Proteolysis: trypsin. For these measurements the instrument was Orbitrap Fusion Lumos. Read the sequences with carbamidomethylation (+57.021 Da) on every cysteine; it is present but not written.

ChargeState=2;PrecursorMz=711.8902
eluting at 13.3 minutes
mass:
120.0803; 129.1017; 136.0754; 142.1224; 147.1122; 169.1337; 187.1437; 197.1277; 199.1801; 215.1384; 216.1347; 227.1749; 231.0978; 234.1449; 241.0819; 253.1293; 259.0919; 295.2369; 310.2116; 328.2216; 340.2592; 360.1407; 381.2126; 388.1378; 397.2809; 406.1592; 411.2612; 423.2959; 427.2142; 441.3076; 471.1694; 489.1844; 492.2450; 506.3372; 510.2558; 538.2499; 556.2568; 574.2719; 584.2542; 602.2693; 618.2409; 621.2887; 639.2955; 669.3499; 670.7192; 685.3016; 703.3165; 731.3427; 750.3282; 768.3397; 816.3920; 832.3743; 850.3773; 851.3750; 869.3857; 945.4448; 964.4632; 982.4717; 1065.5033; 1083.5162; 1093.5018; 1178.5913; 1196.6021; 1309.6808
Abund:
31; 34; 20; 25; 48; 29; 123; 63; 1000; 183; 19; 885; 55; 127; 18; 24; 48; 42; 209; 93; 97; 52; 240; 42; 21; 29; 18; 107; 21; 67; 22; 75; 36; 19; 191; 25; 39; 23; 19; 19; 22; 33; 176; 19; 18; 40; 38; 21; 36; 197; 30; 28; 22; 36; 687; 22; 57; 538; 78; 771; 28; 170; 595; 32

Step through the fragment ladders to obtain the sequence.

Precursor m/z = 711.8902, charge = 2+, neutral mass = 1421.766 Da.

Reading the y ions from the C-terminus, with water plus a proton (19.018) as the start:
y1 147.1122: +128.0944 = K
y2 234.1449: +87.0327 = S
y3 381.2126: +147.0677 = F
y4 510.2558: +129.0432 = E
y5 639.2955: +129.0397 = E
y6 768.3397: +129.0442 = E
y7 869.3857: +101.0460 = T
y8 982.4717: +113.0860 = L/I
y9 1083.5162: +101.0445 = T
y10 1196.6021: +113.0859 = L/I
y11 1309.6808: +113.0787 = L/I
Last y ion to whole peptide (MH+): 113.09 = L/I

b ladder as read from the N-terminus, with a proton (1.007) as the base:
b2 227.1749: +226.1676 = a gap consistent with L/I + L/I
b3 340.2592: +113.0843 = L/I
b4 441.3076: +101.0484 = T

The matched sequence, LLLTLTEEEFSK, has a theoretical mass of 1421.765 Da. The steps do not tell L from I, so the letters chosen there are not shown by the ladders.

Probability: 99%
Matched peaks: 147.1122 is y1, 234.1449 is y2, 381.2126 is y3, 510.2558 is y4, 639.2955 is y5, 768.3397 is y6, 869.3857 is y7, 982.4717 is y8, 1083.5162 is y9, 1196.6021 is y10, 1309.6808 is y11, 227.1749 is b2, 340.2592 is b3, 441.3076 is b4, 129.1017 is y1-H2O, 216.1347 is y2-H2O, 492.2450 is y4-H2O, 621.2887 is y5-H2O, 750.3282 is y6-H2O, 851.3750 is y7-H2O, 964.4632 is y8-H2O, 1065.5033 is y9-H2O, 1178.5913 is y10-H2O, 423.2959 is b4-H2O, 199.1801 is a2, 187.1437 is int. LT-CO, 197.1277 is int. LT-H2O, 215.1384 is int. LT, 231.0978 is int. TE, 241.0819 is int. EE-H2O, 259.0919 is int. EE, 310.2116 is int. LLT-H2O, 328.2216 is int. LLT, 360.1407 is int. TEE, 406.1592 is int. EEF, 489.1844 is int. TEEE, 120.0803 is imm(F)